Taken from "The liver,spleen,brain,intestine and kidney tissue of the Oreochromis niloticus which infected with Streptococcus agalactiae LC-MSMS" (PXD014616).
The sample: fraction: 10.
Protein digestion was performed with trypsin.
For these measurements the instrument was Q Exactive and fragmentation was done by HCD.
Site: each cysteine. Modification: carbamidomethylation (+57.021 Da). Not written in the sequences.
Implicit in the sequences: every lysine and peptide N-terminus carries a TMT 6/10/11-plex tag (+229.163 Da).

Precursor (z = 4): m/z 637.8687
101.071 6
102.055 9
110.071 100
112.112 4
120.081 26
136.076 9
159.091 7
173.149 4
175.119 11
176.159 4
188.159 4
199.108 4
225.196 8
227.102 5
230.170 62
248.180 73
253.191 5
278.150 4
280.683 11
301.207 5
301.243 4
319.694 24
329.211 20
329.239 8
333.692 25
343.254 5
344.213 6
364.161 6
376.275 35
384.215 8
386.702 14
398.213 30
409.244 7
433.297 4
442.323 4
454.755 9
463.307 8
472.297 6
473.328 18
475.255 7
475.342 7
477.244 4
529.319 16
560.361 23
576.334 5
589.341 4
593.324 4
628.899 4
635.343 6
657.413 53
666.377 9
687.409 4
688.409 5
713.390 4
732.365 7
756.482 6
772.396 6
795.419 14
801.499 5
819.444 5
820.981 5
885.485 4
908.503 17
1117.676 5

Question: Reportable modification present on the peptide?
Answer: No modifications to list.

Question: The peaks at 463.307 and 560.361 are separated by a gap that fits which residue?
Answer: The two peaks differ by 97.054; this matches proline (P), residue mass 97.053.

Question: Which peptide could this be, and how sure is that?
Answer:
  LEGHELPPTLPEHLVPPSK	high, 99%

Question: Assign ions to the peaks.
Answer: 376.28 [y1+] | 463.31 [y2+] | 560.36 [y3+] | 280.68 [y3++] | 657.41 [y4+] | 329.21 [y4++] | 756.48 [y5+] | 820.98 [y13++] | 343.25 [b1+] | 472.30 [b2+] | 529.32 [b3+] | 666.38 [b4+] | 333.69 [b4++] | 795.42 [b5+] | 398.21 [b5++] | 908.50 [b6+] | 454.76 [b6++] | 593.32 [b9-H2O++] | 199.11 [PT internal] | 227.10 [PE internal] | 364.16 [PEH internal] | 409.24 [LPPT internal] | 477.24 [HELP internal] | 635.34 [PPTLPE internal] | 102.06 [imm(E)] | 110.07 [imm(H)] | 230.17 [intact tag]